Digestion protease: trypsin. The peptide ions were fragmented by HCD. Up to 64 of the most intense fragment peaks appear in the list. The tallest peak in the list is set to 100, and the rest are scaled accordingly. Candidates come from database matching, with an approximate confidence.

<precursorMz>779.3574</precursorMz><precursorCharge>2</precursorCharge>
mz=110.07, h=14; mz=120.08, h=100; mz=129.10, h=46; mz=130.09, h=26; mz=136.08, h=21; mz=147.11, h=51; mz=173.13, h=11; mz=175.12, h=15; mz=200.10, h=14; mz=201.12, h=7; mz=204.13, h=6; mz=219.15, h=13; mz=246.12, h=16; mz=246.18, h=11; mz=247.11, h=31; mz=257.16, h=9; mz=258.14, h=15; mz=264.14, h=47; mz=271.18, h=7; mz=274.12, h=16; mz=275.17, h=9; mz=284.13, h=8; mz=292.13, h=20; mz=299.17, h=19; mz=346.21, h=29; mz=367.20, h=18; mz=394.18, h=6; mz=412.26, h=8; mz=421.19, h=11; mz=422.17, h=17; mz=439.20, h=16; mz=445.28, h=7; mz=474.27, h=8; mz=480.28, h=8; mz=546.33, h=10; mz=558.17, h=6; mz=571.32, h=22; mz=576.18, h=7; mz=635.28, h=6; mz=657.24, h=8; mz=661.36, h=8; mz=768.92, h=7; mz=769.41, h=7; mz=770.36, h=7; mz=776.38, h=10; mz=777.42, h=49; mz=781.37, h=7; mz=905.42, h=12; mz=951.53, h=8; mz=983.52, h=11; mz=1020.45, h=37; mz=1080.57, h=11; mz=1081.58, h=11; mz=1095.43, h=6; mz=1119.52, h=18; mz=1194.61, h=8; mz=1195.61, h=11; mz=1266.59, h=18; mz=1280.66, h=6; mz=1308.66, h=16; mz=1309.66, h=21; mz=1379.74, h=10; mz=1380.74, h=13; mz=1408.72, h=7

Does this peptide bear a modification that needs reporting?
Modifications to report: none.

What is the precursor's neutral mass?
1556.700 Da, obtained as 2 × (m/z − 1.00728).

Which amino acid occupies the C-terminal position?
K, that is, lysine.

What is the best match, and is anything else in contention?
QYFVDEDDTVAQK, near certain

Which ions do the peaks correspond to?
147.11  y1 +K
275.17  y2 +Q
346.21  y3 +A
445.28  y4 +V
546.33  y5 +T
661.36  y6 +D
776.38  y7 +D
905.42  y8 +E
1020.45  y9 +D
1119.52  y10 +V
1266.59  y11 +F
292.13  b2 +QY
439.20  b3 +F
129.10  y1-H2O
130.09  y1-NH3
257.16  y2-H2O
258.14  y2-NH3
274.12  b2-H2O
421.19  b3-H2O
422.17  b3-NH3
635.28  b5-H2O
1095.43  b9-H2O
264.14  a2
770.36  parent-H2O++
173.13  int TV-CO
200.10  int AQ
201.12  int TV
299.17  int VAQ
120.08  immonium F
136.08  immonium Y

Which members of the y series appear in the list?
y1, y2, y3, y4, y5, y6, y7, y8, y9, y10 and y11.

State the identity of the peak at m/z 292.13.
Peak m/z 292.13 -> b2: the first 2 residues (QY), charge 1+.

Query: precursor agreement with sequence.
theoretical_mz=779.3570; error=+0.5 ppm.

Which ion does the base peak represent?
The m/z 120.08 peak is immonium F, meaning the immonium ion of phenylalanine.